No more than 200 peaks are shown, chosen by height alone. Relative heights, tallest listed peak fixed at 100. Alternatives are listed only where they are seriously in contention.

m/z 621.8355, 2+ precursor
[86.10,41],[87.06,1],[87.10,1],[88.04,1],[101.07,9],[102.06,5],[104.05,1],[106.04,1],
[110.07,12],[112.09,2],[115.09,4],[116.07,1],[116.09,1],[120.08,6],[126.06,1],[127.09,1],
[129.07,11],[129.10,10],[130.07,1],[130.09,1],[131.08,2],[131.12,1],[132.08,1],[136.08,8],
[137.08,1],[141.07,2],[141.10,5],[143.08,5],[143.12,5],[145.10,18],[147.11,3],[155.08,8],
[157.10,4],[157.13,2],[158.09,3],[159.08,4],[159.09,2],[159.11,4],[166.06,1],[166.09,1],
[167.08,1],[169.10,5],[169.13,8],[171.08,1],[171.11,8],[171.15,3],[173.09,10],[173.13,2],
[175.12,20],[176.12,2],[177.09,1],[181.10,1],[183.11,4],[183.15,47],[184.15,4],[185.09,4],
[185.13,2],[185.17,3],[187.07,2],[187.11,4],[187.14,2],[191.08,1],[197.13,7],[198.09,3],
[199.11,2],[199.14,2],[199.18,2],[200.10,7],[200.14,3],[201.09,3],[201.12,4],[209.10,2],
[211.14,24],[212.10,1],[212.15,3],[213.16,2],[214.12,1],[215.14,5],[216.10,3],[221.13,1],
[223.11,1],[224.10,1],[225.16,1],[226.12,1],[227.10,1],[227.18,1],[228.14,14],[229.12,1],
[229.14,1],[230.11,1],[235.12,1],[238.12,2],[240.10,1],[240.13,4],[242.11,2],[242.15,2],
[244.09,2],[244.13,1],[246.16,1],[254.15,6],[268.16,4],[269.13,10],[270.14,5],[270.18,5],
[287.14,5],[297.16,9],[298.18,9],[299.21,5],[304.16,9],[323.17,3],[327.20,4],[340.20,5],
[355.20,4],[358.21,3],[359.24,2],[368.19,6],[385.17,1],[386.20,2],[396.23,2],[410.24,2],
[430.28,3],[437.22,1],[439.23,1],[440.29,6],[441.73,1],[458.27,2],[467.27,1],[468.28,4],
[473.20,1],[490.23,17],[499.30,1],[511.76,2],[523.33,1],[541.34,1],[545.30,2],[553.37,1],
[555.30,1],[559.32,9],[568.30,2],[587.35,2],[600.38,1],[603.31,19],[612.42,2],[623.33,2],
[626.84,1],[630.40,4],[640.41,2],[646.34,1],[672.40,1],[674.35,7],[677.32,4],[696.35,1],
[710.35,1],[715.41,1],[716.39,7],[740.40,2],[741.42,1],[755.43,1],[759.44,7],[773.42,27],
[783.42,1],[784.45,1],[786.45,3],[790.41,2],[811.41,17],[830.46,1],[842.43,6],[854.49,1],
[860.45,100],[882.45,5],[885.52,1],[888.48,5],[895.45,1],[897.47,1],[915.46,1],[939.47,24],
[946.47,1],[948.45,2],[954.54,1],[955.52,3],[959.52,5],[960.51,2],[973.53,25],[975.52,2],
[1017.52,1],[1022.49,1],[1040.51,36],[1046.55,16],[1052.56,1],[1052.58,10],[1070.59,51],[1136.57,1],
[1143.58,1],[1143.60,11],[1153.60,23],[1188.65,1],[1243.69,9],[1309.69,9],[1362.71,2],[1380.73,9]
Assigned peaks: 86.10 -> immonium L/I | 87.10 -> immonium L/I M+1 | 102.06 -> immonium E | 112.09 -> immonium R-NH3 | 141.10 -> internal AP-CO | 143.12 -> internal GL-CO | 145.10 -> a2+ | 155.08 -> b2-H2O+ | 158.09 -> y1-NH3+ | 159.08 -> internal GE-CO | 169.10 -> internal AP | 171.11 -> internal GL | 173.09 -> b2+ | 173.13 -> internal LS-CO | 175.12 -> y1+ | 176.12 -> y1+ M+1 | 183.11 -> internal LS-H2O | 183.15 -> internal PL-CO | 184.15 -> internal PL-CO M+1 | 187.07 -> internal GE | 199.18 -> internal LL-CO | 201.12 -> internal LS | 211.14 -> internal PL | 212.15 -> internal PL M+1 | 227.18 -> internal LL | 242.15 -> a3+ | 270.14 -> b3+ | 287.14 -> y2-NH3+ | 298.18 -> internal PLS | 304.16 -> y2+ | 355.20 -> internal PLSG | 468.28 -> internal PLSGL | 473.20 -> y4-NH3+ | 490.23 -> y4+ | 603.31 -> y5+ | 716.39 -> y6+ | 773.42 -> y7+ | 842.43 -> y8-H2O+ | 860.45 -> y8+ | 955.52 -> y9-H2O+ | 973.53 -> y9+ | 1052.58 -> y10-H2O+ | 1070.59 -> y10+
First choice: TAPLSGLLGEER
Posterior probability: 99%
Formula: C53H91N15O19
Error: -4.1 ppm
Intensity explained: 49%
Protein's organism: Streptomyces rimosus
Precursor neutral mass: 1241.656 Da

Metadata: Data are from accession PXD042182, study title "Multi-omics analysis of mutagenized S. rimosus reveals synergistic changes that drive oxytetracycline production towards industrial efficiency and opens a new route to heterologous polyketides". Organism of origin: Streptomyces rimosus subsp. rimosus. Conditions of this sample: material: cells. Enzyme used for proteolysis: trypsin. The instrument in this experiment was Q Exactive HF. These are deconvoluted peaks, so an ion of higher charge, the precursor included, can appear at its 1+ m/z.